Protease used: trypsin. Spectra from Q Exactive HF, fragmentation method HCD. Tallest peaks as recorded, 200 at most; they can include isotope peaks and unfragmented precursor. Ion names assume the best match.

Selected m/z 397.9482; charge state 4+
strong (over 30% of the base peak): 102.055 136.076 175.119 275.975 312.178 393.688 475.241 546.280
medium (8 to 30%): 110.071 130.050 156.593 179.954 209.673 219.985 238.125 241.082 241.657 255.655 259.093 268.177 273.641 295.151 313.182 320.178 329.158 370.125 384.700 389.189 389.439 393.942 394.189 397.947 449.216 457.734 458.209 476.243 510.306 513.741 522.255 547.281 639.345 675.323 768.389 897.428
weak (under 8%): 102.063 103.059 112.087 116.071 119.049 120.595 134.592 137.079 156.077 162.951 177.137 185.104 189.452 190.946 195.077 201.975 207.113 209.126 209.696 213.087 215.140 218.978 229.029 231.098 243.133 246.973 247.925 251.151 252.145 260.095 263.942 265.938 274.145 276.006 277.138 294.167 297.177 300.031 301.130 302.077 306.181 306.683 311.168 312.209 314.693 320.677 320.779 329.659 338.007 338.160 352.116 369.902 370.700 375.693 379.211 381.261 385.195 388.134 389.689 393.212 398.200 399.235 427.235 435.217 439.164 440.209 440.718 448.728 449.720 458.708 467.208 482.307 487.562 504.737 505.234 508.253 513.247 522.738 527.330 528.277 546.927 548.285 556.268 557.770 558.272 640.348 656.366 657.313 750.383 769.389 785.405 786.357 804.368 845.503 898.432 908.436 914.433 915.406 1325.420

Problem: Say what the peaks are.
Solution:
175.119 → y1 +R
312.178 → y2 +H
156.593 → y2^2
475.241 → y3 +Y
238.125 → y3^2
546.280 → y4 +A
273.641 → y4^2
675.323 → y5 +E
338.160 → y5^2
804.368 → y6 +E
467.208 → y7^2 +E
487.562 → y11^3
527.330 → b4
656.366 → b5 +E
785.405 → b6 +E
393.212 → b6^2
457.734 → b7^2 +E
522.255 → b8^2 +E
557.770 → b9^2 +A
294.167 → y2-18
295.151 → y2-17
458.209 → y3-17
657.313 → y5-18
329.158 → y5-18^2
786.357 → y6-18
915.406 → y7-18
268.177 → b2-17
134.592 → b2-17^2
381.261 → b3-17
510.306 → b4-17
255.655 → b4-17^2
639.345 → b5-17
320.178 → b5-17^2
768.389 → b6-17
384.700 → b6-17^2
897.428 → b7-17
448.728 → b7-18^2
449.216 → b7-17^2
513.247 → b8-18^2
513.741 → b8-17^2
393.688 → precursor-17^4
397.947 → precursor^4
215.140 → LE-28 internal
231.098 → EE-28 internal
241.082 → EE-18 internal
243.133 → LE internal
259.093 → EE internal
301.130 → YH internal
370.125 → EEE-18 internal
388.134 → EEE internal
399.235 → RLE internal
528.277 → RLEE internal
102.055 → immonium E
110.071 → immonium H
112.087 → immonium R-17
136.076 → immonium Y
103.059 → immonium E 13C
137.079 → immonium Y 13C
260.095 → EE internal 13C
274.145 → y4^2 13C
313.182 → y2 13C
320.677 → b5-17^2 13C
329.659 → y5-18^2 13C
393.942 → precursor-17^4 13C
394.189 → precursor-17^4 13C2
398.200 → precursor^4 13C
449.720 → b7-17^2 13C
476.243 → y3 13C
547.281 → y4 13C
548.285 → y4 13C2
640.348 → b5-17 13C
769.389 → b6-17 13C
898.432 → b7-17 13C

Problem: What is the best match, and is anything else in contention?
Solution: KRLEEEEEAYHR (confidence 0.99)

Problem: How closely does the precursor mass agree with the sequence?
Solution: The m/z should be 397.9483 in theory, so the error is -0.3 ppm.

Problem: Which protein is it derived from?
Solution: BZIP protein, putative; 48652-45869 (At1g52320, Q9C824), residues 727 to 738 (not unique: other genes encoding it, 2).

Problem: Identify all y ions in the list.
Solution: y1, y2, y3, y4, y5, y6, y7 and y11.